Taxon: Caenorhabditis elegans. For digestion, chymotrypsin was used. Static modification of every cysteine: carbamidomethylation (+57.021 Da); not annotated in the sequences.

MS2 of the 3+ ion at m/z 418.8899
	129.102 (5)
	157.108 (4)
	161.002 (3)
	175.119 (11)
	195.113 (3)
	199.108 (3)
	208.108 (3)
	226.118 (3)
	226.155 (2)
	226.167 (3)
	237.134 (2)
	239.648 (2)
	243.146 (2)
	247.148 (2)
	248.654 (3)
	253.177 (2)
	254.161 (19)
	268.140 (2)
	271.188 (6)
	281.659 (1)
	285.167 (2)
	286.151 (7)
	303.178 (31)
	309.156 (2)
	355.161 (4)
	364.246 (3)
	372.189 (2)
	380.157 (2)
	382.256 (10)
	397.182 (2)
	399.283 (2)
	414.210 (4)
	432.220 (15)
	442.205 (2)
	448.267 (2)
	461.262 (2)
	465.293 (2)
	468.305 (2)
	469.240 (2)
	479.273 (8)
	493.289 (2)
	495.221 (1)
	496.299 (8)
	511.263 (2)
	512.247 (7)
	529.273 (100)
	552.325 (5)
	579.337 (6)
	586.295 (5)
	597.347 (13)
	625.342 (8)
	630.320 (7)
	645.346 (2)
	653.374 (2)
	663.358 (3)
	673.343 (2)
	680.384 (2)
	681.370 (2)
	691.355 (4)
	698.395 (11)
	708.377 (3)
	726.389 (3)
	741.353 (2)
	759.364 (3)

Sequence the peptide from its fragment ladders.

Precursor m/z 418.8899, charge 3+, neutral mass 1253.648 Da.

y series, read from the C-terminus, starting from water plus a proton (19.018):
y1 175.119: +156.101 = R
y2 303.178: +128.059 = Q
y3 432.220: +129.042 = E
y4 529.273: +97.053 = P
y5 630.320: +101.047 = T
y6 759.364: +129.044 = E
The gap from the last y ion to the whole peptide (MH+) is 495.29, which corresponds to an unread stretch

Reading the b ions from the N-terminus, with a proton (1.007) as the start:
b2 254.161: +253.154 = a gap that may be P + R (this step gives no order)
b3 382.256: +128.095 = K
b4 496.299: +114.043 = N
b5 625.342: +129.043 = E
b6 726.389: +101.047 = T

What the steps support is {253.154}KNETPEQR; they leave the rest open.

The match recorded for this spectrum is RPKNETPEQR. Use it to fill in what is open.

- RP: calculated 253.154, observed 253.154
Calculated mass 1253.648 Da; observed 1253.648 Da.

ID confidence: near certain, 99%
Assignments:
  157.108 y(1)-H2O
  175.119 y(1)
  199.108 internal TP
  226.155 internal PK
  226.167 a(2)
  237.134 b(2)-NH3
  239.648 b(4)-H2O++
  243.146 internal KN
  248.654 b(4)++
  254.161 b(2)
  285.167 y(2)-H2O
  286.151 y(2)-NH3
  303.178 y(2)
  355.161 internal PEQ
  364.246 b(3)-H2O
  372.189 internal KNE
  382.256 b(3)
  414.210 y(3)-H2O
  432.220 y(3)
  468.305 a(4)
  469.240 internal PKNE
  479.273 b(4)-NH3
  496.299 b(4)
  511.263 y(4)-H2O
  512.247 y(4)-NH3
  529.273 y(4)
  597.347 a(5)
  625.342 b(5)
  630.320 y(5)
  698.395 a(6)
  708.377 b(6)-H2O
  726.389 b(6)
  741.353 y(6)-H2O
  759.364 y(6)